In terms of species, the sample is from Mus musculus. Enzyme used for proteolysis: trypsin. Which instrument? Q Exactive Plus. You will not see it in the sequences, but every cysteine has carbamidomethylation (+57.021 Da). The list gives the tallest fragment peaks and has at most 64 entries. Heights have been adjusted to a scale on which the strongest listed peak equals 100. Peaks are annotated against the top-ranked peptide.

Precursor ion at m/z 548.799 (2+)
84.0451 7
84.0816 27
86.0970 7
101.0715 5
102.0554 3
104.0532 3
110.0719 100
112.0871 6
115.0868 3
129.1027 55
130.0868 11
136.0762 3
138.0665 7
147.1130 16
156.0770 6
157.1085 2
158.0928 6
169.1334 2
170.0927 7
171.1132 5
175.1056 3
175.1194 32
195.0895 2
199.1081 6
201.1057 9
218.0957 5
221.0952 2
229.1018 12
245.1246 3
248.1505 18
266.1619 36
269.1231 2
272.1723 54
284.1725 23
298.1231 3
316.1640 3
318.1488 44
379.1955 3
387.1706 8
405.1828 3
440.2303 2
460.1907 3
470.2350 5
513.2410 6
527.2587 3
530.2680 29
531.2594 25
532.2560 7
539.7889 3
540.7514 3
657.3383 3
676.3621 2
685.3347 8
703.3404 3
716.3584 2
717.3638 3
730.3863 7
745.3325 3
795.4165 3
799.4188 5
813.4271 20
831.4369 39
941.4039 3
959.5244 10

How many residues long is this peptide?
9 residues long.

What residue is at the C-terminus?
Lysine, written K.

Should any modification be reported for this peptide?
No reportable modification.

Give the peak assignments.
* 147.1130 = y1
* 284.1725 = y2
* 730.3863 = y6
* 831.4369 = y7
* 959.5244 = y8
* 266.1619 = b2
* 813.4271 = b7
* 129.1027 = y1-18
* 130.0868 = y1-17
* 248.1505 = b2-18
* 795.4165 = b7-18
* 539.7889 = parent-18^2
* 527.2587 = int. LFEH
* 84.0451 = immonium E-18
* 84.0816 = immonium K-17
* 86.0970 = immonium L/I
* 102.0554 = immonium E
* 110.0719 = immonium H

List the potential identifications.
1) HKTGLFEHK (99%)

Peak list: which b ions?
b2 and b7.

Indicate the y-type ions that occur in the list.
y1, y2, y6, y7 and y8.